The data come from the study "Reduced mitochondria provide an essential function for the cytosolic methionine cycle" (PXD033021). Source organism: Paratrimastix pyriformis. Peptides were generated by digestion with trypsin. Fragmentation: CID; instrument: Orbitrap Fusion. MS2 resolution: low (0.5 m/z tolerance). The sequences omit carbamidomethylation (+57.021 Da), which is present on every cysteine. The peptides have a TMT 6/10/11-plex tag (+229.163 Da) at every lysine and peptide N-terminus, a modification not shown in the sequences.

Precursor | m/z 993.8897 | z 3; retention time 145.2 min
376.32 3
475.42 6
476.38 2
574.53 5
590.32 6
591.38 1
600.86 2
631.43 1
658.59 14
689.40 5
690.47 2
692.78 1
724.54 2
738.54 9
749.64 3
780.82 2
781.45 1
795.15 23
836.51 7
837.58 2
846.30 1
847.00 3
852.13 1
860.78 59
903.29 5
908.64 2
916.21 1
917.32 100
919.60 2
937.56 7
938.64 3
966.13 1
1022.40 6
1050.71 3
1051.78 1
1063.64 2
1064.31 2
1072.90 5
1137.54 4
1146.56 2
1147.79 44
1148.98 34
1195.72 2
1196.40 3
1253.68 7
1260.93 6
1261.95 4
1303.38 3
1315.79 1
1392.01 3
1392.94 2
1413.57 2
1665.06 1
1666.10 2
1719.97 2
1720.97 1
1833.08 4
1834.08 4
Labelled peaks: {"y(1)": 376.32, "y(2)": 475.42, "y(2) M+1": 476.38, "y(8)(2+)": 574.53, "y(3)": 590.32, "y(3) M+1": 591.38, "b(8)(2+)": 658.59, "y(4)": 689.40, "y(4) M+1": 690.47, "b(9)(2+)": 738.54, "b(10)(2+)": 795.15, "y(5)": 836.51, "y(5) M+1": 837.58, "b(11)(2+)": 860.78, "b(12)(2+)": 917.32, "y(6)": 937.56, "y(6) M+1": 938.64, "b(14)(2+)": 1022.40, "y(7)": 1050.71, "y(7) M+1": 1051.78, "b(15)(2+)": 1072.90, "b(16)(2+)": 1146.56, "y(8)": 1147.79, "y(8) M+1": 1148.98, "y(9)": 1260.93, "y(9) M+1": 1261.95, "y(10)": 1392.01, "y(10) M+1": 1392.94, "y(12)": 1665.06, "b(11)": 1719.97, "b(11) M+1": 1720.97, "b(12)": 1833.08, "b(12) M+1": 1834.08}
ID: IKENAGEDCLMLPLTFVDVK
Estimated confidence: 0.99
Mass error: +1.5 ppm | Share of listed intensity explained: 87% | Protein: Narbonolide/10-deoxymethynolide synthase PikA1 (PAPYR_8948, A0ABQ8U9J5) | Protein positions: 2167-2186 | Neutral mass: 2978.647 Da | Order not shown by the fragments: I1-D8